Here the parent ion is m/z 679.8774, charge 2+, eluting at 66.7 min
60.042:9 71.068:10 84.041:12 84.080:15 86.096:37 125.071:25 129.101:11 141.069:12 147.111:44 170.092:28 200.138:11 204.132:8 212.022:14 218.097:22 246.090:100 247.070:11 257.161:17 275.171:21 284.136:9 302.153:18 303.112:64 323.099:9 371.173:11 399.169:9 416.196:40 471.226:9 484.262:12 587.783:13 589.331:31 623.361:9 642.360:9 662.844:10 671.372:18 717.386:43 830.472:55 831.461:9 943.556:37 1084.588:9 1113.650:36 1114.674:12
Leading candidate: NMGLLLQSNLQK (99%)
Calculated monoisotopic mass: 1357.7388 Da
Precursor mass error: +1.1 ppm
Explained intensity: 72%
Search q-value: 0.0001
Order not shown by the fragments: N1-M2, S8-L10
Identified fragments:
147.111  y1+
275.171  y2+
589.331  y5+
717.386  y6+
830.472  y7+
943.556  y8+
1113.650  y10+
246.090  b2+
303.112  b3+
416.196  b4+
642.360  b6+
1084.588  b10+
129.101  y1-H2O+
257.161  y2-H2O+
399.169  b4-NH3+
218.097  a2+
671.372  precursor-NH3++
302.153  int MGL
84.080  imm. K-NH3
86.096  imm. L/I

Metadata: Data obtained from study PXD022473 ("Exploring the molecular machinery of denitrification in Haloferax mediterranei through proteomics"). Sample: Haloferax mediterranei ATCC 33500. Sample details: strain: R-4 (ATCC 33500); material: membrane fraction (detergent micelles); genotype: wild type; treatment: anaerobic with 50 mM nitrate (denitrifying); time: 6 days anaerobic incubation; medium: 20% salt water with 0.5% yeast extract; extract: Triton X-100 solubilised membrane proteins; method: reversed-phase peptide LC, positive ESI QTOF, Auto MS/MS. Proteolysis was carried out with trypsin. Fragmentation by CID.